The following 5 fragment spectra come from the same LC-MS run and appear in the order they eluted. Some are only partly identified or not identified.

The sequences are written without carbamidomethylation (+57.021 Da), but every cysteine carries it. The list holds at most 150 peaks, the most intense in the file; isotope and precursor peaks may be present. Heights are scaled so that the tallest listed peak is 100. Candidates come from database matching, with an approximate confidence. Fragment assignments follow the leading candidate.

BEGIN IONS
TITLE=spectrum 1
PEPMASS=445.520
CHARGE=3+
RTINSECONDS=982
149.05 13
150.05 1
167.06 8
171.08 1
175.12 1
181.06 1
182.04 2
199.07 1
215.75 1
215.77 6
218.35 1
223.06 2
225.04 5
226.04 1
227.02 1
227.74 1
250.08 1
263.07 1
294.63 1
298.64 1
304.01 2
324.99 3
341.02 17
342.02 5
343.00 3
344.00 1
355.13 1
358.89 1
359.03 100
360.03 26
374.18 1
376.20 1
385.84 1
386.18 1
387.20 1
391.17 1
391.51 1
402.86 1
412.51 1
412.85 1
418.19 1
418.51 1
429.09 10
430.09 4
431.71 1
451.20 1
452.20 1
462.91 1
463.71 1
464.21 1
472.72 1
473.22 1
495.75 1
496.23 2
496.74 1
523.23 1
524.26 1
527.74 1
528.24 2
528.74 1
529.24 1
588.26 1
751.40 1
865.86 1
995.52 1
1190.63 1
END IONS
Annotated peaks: 175.12 y1 +R, 451.20 y3 +M[Oxidation]E, 588.26 y4 +H, 294.63 y4++, 472.72 y7++ +ENL, 263.07 b2 +DM[Oxidation], 387.20 y3-CH4SO, 524.26 y4-CH4SO, 463.71 y7-H2O++, 527.74 y8-H2O++, 528.24 y8-NH3++, 199.07 b2-CH4SO, 452.20 y3 isotope, 464.21 y7-H2O++ isotope, 473.22 y7++ isotope, 528.74 y8-NH3++ isotope, 529.24 y8-NH3++ 2nd isotope
Candidates:
1. DM[Oxidation]QENLHM[Oxidation]ER	tentative

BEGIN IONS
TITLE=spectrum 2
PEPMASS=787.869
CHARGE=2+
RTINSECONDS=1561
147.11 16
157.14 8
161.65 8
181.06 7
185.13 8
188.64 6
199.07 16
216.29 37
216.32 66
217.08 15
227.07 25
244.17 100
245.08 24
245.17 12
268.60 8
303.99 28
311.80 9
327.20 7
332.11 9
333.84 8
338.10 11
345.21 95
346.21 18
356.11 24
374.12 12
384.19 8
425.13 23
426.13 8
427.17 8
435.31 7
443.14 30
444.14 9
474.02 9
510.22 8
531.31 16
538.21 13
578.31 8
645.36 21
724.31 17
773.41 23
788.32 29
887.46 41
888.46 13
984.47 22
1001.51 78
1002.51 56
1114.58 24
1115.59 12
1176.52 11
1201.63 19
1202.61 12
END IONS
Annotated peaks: 147.11 y1 +K, 244.17 y2 +P, 345.21 y3 +T, 531.31 y5 +SV, 645.36 y6 +N, 773.41 y7 +Q, 887.46 y8 +N, 1001.51 y9 +N, 1114.58 y10 +L, 1201.63 y11 +S, 245.08 b2 +ED, 374.12 b3 +E, 327.20 y3-H2O, 984.47 y9-NH3, 227.07 b2-H2O, 356.11 b3-H2O, 443.14 b4-H2O, 217.08 a2, 332.11 internal DES, 245.17 y2 isotope, 346.21 y3 isotope, 444.14 b4-H2O isotope, 888.46 y8 isotope, 1002.51 y9 isotope, 1115.59 y10 isotope
Candidates:
1. EDESLNNQNSVTPK	firm

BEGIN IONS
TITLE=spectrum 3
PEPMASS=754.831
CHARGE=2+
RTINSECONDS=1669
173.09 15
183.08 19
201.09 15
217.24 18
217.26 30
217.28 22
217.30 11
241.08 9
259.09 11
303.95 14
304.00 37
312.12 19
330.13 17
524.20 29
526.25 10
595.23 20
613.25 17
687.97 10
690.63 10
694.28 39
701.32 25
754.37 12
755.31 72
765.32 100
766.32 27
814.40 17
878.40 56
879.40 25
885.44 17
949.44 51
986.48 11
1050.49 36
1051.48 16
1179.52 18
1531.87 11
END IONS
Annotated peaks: 694.28 y5, 765.32 y6 +A, 878.40 y7 +I, 949.44 y8 +A, 1050.49 y9 +T, 1179.52 y10 +E, 201.09 b2 +EA, 330.13 b3 +E, 701.32 y6-CH4SO, 814.40 y7-CH4SO, 885.44 y8-CH4SO, 183.08 b2-H2O, 312.12 b3-H2O, 613.25 b6-H2O, 173.09 a2, 241.08 internal EE-H2O, 259.09 internal EE, 766.32 y6 isotope, 879.40 y7 isotope, 1051.48 y9 isotope
Candidates:
1. EAEETAIANM[Oxidation]EER	firm

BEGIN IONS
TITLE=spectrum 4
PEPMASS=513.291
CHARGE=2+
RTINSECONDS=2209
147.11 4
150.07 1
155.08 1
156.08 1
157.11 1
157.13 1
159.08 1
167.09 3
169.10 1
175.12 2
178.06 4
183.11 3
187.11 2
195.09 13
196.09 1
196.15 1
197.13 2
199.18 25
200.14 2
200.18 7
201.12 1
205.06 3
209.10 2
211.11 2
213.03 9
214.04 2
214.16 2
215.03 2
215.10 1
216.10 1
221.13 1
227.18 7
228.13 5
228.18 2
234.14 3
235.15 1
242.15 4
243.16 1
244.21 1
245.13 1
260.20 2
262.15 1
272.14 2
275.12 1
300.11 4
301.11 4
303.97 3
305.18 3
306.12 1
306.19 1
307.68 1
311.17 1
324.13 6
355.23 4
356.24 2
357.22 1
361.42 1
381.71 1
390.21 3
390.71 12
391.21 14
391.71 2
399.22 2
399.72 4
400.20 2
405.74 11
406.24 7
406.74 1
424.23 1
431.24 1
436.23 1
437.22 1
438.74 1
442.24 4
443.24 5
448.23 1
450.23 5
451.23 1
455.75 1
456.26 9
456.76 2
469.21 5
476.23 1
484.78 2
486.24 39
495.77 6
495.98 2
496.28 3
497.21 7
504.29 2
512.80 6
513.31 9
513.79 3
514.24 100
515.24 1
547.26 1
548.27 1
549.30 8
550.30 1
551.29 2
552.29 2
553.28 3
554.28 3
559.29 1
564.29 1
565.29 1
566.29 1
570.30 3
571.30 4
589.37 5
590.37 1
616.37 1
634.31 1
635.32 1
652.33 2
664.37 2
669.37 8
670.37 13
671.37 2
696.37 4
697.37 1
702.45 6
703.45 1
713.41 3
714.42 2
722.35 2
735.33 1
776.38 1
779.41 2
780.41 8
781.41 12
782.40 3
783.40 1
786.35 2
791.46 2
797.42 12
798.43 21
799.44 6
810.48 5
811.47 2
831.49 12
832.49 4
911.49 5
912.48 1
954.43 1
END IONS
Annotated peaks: 175.12 y1 +R, 262.15 y2 +S, 589.37 y5 +TLI, 702.45 y6 +I, 831.49 y7 +E, 484.78 y8++ +H, 195.09 b2 +GH, 324.13 b3 +E, 157.11 y1-H2O, 245.13 y2-NH3, 306.12 b3-H2O, 167.09 a2, 504.29 precursor-H2O++, 196.09 b2 isotope, 590.37 y5 isotope, 703.45 y6 isotope, 832.49 y7 isotope
Candidates:
1. GHEITLISR	good
Further peaks fit a co-eluting peptide: LNTFVTSSR [z=2] - 228.13 b2, 450.23 y4, 549.30 y5, 696.37 y6, 797.42 y7

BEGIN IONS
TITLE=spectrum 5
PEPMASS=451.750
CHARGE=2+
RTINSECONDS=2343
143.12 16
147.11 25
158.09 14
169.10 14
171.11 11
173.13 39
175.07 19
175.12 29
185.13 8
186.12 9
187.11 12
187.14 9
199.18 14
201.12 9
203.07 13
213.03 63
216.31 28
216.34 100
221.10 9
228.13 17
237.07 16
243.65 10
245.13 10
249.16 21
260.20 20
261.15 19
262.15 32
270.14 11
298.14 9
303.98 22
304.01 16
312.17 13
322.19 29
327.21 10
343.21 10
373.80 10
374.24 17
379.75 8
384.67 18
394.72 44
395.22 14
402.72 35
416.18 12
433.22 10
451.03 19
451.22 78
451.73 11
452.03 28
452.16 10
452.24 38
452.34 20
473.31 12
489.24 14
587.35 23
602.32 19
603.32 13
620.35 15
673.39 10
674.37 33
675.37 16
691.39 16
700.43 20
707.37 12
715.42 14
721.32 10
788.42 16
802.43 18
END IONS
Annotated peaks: 147.11 y1 +K, 261.15 y2 +N, 374.24 y3 +L, 473.31 y4 +V, 587.35 y5 +N, 700.43 y6 +L, 203.07 b2 +DS, 298.14 b3-H2O, 175.07 a2
Candidates:
1. DSLNVLNK	good

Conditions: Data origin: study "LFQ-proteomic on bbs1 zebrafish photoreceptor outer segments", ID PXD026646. In terms of species, the sample is from Danio rerio. Study of the role of Bbs1/BBSome in zebrafish photoreceptor outer segment protein composition. Outer segments were mechanically isolated and sucrose-gradient enriched from adult (5 month) zygotic bbs1 mutants and wild-type sibling controls (4 pooled samples each) and analysed by label-free quantitative proteomics. Sample conditions: material: photoreceptor outer segments (retina); genotype: bbs1 knockout; time: adult, 5 months; extract: sucrose gradient enriched outer segments. Digested with trypsin. Measured on Q Exactive HF (HCD).